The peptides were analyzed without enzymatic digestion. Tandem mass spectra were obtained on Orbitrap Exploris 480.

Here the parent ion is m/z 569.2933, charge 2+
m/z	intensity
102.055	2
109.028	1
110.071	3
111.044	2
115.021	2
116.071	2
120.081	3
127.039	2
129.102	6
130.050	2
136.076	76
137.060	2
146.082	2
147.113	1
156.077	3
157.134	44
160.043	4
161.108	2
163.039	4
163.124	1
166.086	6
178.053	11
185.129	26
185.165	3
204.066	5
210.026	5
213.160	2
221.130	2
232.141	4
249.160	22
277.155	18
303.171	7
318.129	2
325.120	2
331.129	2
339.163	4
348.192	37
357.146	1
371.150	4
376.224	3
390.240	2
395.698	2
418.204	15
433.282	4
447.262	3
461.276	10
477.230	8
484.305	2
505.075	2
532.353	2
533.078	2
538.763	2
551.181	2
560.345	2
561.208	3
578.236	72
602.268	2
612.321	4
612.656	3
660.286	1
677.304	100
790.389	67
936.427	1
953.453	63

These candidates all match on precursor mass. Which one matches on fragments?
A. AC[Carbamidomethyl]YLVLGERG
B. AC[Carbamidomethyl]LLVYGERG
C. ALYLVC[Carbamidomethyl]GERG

Answer: C

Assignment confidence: firm
Assignments: 102.055 imm. E; 136.076 imm. Y; 157.134 a2; 185.129 b2; 185.165 internal-LV-CO; 213.160 internal-LV; 232.141 y2; 249.160 internal-LY-CO; 277.155 internal-LY; 348.192 b3; 376.224 internal-YLV; 390.240 internal-LYL; 395.698 y7++; 418.204 y4; 433.282 a4; 461.276 b4; 477.230 y8++; 532.353 a5; 560.345 b5; 561.208 y5-NH3; 578.236 y5; 677.304 y6; 790.389 y7; 936.427 y8-NH3; 953.453 y8